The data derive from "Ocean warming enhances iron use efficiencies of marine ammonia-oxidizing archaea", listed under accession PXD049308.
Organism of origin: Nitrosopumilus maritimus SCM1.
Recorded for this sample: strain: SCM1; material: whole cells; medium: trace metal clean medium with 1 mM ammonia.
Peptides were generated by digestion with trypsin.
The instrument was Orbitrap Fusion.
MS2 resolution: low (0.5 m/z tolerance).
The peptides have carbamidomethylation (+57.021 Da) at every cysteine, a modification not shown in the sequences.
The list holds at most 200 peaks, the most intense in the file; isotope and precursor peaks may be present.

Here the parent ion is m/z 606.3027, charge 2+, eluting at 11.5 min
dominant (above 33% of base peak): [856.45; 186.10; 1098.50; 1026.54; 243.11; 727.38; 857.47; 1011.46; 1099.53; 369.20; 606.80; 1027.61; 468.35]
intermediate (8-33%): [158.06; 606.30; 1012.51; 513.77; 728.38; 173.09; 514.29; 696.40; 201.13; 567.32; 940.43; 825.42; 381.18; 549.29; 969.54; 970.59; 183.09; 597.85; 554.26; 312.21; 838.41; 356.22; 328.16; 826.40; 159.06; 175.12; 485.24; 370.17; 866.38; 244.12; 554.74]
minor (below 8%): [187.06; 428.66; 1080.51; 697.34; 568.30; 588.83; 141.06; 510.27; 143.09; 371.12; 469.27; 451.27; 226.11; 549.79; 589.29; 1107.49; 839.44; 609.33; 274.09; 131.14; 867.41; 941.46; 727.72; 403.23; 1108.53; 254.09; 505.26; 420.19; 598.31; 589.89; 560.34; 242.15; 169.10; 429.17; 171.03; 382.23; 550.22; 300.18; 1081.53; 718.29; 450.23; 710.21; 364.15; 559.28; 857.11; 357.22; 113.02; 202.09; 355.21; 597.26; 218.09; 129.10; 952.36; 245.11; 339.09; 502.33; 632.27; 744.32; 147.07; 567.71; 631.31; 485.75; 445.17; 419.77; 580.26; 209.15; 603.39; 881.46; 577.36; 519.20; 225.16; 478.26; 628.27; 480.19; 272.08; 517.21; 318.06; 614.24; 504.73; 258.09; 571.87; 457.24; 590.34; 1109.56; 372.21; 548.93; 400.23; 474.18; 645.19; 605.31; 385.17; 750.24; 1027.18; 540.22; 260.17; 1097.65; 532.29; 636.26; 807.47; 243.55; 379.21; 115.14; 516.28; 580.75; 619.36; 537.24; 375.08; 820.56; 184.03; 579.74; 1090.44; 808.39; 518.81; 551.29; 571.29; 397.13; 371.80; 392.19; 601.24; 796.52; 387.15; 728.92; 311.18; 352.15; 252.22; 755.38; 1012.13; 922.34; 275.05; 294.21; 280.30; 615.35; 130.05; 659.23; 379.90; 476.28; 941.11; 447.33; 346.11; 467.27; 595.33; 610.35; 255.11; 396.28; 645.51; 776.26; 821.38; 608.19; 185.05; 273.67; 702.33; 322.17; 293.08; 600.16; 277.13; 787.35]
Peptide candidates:
1) NAGIECVVGHR 0.99
Modified residues: only the fixed ones; Theoretical neutral mass: 1210.5877 Da; Precursor error: +2.6 ppm; Matched intensity: 41%; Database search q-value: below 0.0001; Protein: DNA primase DnaG (dnaG, A9A2F9); Position in protein: 349-359; Protein's organism: Nitrosopumilus maritimus
Peak annotations: 175.12: y_1 | 312.21: y_2 | 369.20: y_3 | 468.35: y_4 | 567.32: y_5 | 727.38: y_6 | 856.45: y_7 | 969.54: y_8 | 1026.54: y_9 | 513.77: y_9++ | 186.10: b_2 | 243.11: b_3 | 356.22: b_4 | 485.24: b_5 | 645.19: b_6 | 744.32: b_7 | 450.23: y_4-H2O | 451.27: y_4-NH3 | 838.41: y_7-H2O | 1080.51: y_10-NH3 | 169.10: b_2-NH3 | 225.16: b_3-H2O | 226.11: b_3-NH3 | 339.09: b_4-NH3 | 628.27: b_6-NH3 | 825.42: b_8-H2O | 158.06: a_2 | 328.16: a_4 | 549.29: y_10++ or y_5-H2O | 357.22: b_4 13C | 370.17: y_3 13C | 469.27: y_4 13C | 1081.53: y_10-NH3 13C